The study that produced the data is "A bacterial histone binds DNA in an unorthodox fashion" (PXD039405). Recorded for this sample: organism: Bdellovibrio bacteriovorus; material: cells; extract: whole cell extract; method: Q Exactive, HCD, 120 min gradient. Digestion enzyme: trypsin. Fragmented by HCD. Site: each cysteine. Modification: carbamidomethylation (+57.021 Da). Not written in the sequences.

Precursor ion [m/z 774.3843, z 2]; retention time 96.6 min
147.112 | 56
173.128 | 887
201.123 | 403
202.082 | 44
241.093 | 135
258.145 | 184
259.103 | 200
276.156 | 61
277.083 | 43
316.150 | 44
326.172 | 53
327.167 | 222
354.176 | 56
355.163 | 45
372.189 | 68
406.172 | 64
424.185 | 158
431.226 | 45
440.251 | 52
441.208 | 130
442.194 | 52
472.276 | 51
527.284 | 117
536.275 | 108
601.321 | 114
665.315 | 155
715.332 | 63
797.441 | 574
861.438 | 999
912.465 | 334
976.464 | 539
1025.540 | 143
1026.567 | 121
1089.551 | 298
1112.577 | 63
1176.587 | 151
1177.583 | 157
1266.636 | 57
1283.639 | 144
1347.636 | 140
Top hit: SLGNSIDPVEM[Oxidation]IEK
Probability: 99%
Modified residues: oxidation on M11; Molecular formula: C65H110N16O25S; Calculated monoisotopic mass: 1546.7549 Da; Protein: Valine--tRNA ligase (valS, Q6MQK8); Precursor neutral mass: 1546.754 Da; Residues whose order the peaks leave open: S1-L2, P8-V9, M11-I12
Annotation: 147.112 = y1 | 173.128 = a2 | 201.123 = b2 | 202.082 = int. NS | 241.093 = int. GNS-H2O | 258.145 = b3 | 259.103 = int. GNS | 276.156 = y2 | 277.083 = int. EM[Oxidation] | 316.150 = int. SID | 326.172 = int. IDP | 354.176 = b4-H2O | 355.163 = b4-NH3 | 372.189 = b4 | 431.226 = y7++ | 441.208 = b5-H2O | 442.194 = b5-NH3 | 472.276 = y4-CH4SO | 536.275 = y4 | 601.321 = y5-CH4SO | 665.315 = y5 | 715.332 = int. PVEM[Oxidation]IE | 797.441 = y7-CH4SO | 861.438 = y7 | 912.465 = y8-CH4SO | 976.464 = y8 | 1089.551 = y9 | 1112.577 = y10-CH4SO | 1176.587 = y10 | 1177.583 = y10 isotope | 1283.639 = y12-CH4SO | 1347.636 = y12